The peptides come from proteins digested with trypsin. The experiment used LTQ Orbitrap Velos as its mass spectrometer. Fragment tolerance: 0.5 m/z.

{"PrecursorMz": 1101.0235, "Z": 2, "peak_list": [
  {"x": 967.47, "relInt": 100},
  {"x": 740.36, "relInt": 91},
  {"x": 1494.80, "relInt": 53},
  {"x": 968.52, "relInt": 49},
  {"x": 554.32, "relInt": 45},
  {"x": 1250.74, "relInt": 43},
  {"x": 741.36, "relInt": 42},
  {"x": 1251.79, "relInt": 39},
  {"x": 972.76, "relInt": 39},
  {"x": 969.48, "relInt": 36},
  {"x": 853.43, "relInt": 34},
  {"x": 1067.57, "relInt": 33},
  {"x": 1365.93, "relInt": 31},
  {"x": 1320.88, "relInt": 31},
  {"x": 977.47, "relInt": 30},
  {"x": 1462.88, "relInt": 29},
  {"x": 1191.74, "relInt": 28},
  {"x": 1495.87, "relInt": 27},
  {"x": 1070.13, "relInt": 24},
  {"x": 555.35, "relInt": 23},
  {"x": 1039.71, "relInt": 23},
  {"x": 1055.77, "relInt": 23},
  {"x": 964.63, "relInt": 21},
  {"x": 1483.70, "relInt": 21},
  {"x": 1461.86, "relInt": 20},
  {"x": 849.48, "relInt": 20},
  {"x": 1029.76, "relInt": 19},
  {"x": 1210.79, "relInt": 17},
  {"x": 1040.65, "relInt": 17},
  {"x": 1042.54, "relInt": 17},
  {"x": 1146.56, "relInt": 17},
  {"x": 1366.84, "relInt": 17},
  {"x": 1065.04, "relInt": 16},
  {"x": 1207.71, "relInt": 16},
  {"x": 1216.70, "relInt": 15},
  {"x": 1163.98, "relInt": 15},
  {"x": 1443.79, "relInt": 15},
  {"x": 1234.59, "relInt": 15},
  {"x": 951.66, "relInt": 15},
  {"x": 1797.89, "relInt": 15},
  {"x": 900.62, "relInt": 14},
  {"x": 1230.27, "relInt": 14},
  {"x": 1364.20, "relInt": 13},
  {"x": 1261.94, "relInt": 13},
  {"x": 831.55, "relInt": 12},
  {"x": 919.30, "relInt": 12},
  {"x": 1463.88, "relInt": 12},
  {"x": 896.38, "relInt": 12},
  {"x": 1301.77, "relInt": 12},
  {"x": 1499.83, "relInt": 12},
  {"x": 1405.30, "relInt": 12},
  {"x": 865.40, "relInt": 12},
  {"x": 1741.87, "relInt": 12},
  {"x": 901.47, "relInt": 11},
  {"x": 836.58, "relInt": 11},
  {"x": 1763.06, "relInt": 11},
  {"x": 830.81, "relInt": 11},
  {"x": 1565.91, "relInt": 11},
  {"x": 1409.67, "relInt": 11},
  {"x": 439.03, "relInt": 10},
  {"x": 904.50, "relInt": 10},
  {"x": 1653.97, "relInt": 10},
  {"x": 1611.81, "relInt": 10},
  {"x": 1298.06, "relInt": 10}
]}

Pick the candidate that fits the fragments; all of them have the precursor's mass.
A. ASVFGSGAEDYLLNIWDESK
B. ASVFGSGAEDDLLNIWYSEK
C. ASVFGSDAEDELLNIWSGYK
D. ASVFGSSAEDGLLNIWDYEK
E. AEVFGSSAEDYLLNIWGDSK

Chosen: D (ASVFGSSAEDGLLNIWDYEK).

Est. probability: 99%
Peak assignments: y4 = 554.32 | y5 = 740.36 | y5 isotope = 741.36 | b9 = 836.58 | y6 = 853.43 | y7 = 967.47 | y7 isotope = 968.52 | y17++ = 972.76 | b13-H2O = 1216.70 | b13 = 1234.59 | y10 = 1250.74 | y10 isotope = 1251.79 | y11 = 1365.93 | y11 isotope = 1366.84 | b15-H2O = 1443.79 | b15 = 1461.86 | y12 = 1494.80 | y12 isotope = 1495.87 | y13 = 1565.91